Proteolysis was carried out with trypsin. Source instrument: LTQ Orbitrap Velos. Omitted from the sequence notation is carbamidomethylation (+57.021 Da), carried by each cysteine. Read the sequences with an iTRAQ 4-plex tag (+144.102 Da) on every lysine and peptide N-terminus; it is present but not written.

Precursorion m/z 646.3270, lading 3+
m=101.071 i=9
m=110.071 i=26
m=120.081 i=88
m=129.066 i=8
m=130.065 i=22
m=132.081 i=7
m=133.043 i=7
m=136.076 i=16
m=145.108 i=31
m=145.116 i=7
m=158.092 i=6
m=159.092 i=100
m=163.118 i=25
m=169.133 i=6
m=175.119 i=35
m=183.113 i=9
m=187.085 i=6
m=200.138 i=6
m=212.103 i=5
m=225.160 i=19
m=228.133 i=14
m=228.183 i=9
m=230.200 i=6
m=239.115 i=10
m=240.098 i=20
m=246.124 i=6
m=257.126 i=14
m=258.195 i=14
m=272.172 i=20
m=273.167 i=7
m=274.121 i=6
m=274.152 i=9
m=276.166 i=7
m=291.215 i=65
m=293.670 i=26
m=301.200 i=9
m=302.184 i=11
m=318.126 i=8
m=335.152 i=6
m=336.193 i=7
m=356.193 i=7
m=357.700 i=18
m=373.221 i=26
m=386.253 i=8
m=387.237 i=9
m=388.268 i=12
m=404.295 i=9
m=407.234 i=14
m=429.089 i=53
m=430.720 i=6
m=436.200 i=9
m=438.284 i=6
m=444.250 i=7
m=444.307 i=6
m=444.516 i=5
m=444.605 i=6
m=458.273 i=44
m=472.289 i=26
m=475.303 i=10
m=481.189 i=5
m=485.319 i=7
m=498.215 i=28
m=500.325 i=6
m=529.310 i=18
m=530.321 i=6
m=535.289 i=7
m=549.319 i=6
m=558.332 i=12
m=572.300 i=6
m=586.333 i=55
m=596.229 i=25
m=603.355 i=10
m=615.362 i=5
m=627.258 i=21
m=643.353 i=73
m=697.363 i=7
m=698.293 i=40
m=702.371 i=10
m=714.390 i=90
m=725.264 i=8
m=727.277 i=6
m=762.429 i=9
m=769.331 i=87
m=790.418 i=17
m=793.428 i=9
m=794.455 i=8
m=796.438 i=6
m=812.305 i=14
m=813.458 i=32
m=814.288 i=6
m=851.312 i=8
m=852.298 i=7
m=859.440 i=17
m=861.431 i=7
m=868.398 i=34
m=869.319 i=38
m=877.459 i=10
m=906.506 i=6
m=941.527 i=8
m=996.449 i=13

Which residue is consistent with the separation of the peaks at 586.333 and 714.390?
A gap of 128.057 fits glutamine (Q), residue mass 128.059.

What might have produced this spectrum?
ELAQQVQQVAAEYCR
How sure: 99%
Could also be: none close

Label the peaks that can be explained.
175.12 y1 +R
335.15 y2 +C
498.22 y3 +Y
627.26 y4 +E
698.29 y5 +A
769.33 y6 +A
868.40 y7 +V
996.45 y8 +Q
274.15 b1 +E
387.24 b2 +L
458.27 b3 +A
586.33 b4 +Q
714.39 b5 +Q
813.46 b6 +V
941.53 b7 +Q
158.09 y1-NH3
318.13 y2-NH3
481.19 y3-NH3
697.36 b5-NH3
796.44 b6-NH3
356.19 internal QQV
101.07 Q immonium
133.04 C(cam) immonium
136.08 Y immonium

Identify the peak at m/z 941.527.
Identity of m/z 941.527: b7 - the first 7 residues (ELAQQVQ), charge 1+.

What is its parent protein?
Probable ATP-dependent RNA helicase DDX5 (DDX5, P17844), residues 178 to 192.

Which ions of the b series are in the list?
b1, b2, b3, b4, b5, b6 and b7.